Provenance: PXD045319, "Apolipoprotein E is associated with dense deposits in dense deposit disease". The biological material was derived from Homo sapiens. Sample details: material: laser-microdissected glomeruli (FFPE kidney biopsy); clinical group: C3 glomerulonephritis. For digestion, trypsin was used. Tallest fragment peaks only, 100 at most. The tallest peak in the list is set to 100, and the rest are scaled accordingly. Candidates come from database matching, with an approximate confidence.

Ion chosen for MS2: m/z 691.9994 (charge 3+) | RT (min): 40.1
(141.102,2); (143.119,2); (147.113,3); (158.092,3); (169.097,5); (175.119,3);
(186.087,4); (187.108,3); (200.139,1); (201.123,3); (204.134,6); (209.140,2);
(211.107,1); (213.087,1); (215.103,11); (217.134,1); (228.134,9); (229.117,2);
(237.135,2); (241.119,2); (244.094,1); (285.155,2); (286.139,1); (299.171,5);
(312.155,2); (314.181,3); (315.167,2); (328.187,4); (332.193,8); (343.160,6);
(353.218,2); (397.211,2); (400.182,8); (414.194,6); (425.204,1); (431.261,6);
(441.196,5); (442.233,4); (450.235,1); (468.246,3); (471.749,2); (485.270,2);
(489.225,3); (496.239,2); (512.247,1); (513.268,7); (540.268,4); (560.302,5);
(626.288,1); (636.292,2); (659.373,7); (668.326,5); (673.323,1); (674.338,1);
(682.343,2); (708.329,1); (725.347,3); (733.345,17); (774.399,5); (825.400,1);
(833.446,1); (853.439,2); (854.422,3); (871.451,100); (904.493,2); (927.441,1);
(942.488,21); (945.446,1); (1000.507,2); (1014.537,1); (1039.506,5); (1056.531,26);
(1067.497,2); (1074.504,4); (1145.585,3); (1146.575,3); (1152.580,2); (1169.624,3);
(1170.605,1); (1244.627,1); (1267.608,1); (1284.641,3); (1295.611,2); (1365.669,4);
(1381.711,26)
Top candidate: LAE[+14.0157]NQKSC[+57.0215]EPAVPFPC[+57.0215]GR
Estimated confidence: long shot
Neutral mass: 2072.976 Da
Assigned peaks: 733.345 (y6), 328.187 (b3), 442.233 (b4), 489.225 (y4), 158.092 (y1-17), 175.119 (y1), 1000.507 (y9), 636.292 (y5), 927.441 (b8-18), 425.204 (b4-17), 945.446 (b8)